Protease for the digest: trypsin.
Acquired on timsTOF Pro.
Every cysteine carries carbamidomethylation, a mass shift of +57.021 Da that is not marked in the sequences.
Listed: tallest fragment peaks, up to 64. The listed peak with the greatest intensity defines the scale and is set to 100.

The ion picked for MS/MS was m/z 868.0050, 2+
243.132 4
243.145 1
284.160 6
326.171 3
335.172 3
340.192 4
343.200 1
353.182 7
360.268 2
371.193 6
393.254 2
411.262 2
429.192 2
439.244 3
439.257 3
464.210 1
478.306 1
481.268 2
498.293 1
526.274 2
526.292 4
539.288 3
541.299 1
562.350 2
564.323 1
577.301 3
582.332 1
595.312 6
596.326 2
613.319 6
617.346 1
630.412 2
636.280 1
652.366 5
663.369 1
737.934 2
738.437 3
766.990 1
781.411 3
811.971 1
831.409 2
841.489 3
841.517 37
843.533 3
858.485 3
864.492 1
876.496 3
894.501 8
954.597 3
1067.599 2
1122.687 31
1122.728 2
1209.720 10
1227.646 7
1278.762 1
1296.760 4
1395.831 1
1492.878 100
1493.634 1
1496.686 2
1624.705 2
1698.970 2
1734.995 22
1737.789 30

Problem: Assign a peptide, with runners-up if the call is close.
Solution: LEPVSSPAIPNGTLVIK (confidence 99%)

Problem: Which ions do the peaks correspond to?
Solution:
- y6, 630.412
- y8, 841.517
- y9, 954.597
- y11, 1122.687
- y12, 1209.720
- y13, 1296.760
- y14, 1395.831
- y15, 1492.878
- b2, 243.132
- b3, 340.192
- b4, 439.257
- b5, 526.292
- b6, 613.319
- b8, 781.411
- b9, 894.501
- y13-H2O, 1278.762
- y15-H2O^2, 737.934
- y15-NH3^2, 738.437
- b6-H2O, 595.312
- b9-H2O, 876.496
- a4, 411.262
- a5, 498.293
- precursor, 1734.995
- internal-PVS, 284.160
- internal-EPV, 326.171
- internal-PVSS, 371.193
- internal-PVSSPA, 539.288